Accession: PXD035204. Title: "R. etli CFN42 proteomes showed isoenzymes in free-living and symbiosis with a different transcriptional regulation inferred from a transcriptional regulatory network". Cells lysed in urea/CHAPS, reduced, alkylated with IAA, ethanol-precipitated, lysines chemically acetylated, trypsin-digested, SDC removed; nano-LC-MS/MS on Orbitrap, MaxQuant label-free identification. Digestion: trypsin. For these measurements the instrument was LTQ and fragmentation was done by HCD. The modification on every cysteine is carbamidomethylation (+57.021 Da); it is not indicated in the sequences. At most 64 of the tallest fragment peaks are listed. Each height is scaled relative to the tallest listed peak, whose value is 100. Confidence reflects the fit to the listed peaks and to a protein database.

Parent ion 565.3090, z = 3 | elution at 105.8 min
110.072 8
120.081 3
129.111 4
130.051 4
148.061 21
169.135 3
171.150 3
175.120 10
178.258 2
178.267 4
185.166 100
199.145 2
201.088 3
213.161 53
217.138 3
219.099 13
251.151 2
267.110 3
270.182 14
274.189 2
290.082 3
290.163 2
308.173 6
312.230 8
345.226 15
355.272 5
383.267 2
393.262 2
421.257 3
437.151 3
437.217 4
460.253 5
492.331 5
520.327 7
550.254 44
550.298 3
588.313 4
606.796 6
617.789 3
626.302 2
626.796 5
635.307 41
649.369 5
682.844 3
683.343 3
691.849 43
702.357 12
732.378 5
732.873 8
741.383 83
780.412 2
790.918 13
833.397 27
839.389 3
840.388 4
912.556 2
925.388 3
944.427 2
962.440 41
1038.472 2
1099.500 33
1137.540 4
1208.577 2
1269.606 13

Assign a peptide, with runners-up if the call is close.
LVVIGLHEMNQDAVR
P(correct): 99%

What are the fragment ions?
ion	m/z
a(2)	185.166
y(13)++	741.383
b(2)	213.161
y(9)++	550.254
y(12)++	691.849
y(8)	962.440
y(11)++	635.307
y(9)	1099.500
y(7)	833.397
y(3)	345.226
int(VIG)	270.182
y(11)	1269.606
y(14)++	790.918
y(6)	702.357
y(1)	175.120
y(13)-NH3++	732.873
b(3)	312.230
imm(H)	110.072
int(GLH)	308.173
y(10)++	606.796
y(13)-H2O++	732.378
y(4)	460.253
y(11)-NH3++	626.796
int(GLHE)	437.217
y(5)	588.313
int(HE)	267.110
y(12)-H2O++ M+1	683.343
int(IGLH)	421.257
int(VV-CO)	171.150
y(12)-H2O++	682.844
y(8)-H2O	944.427
y(11)-H2O++	626.302
int(VV)	199.145
int(VIGL)	383.267
y(2)	274.189
int(LH)	251.151

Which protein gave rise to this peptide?
Cobalamin biosynthesis protein (cobW, Q2K7B9), residues 328 to 342.

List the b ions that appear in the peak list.
b2 and b3.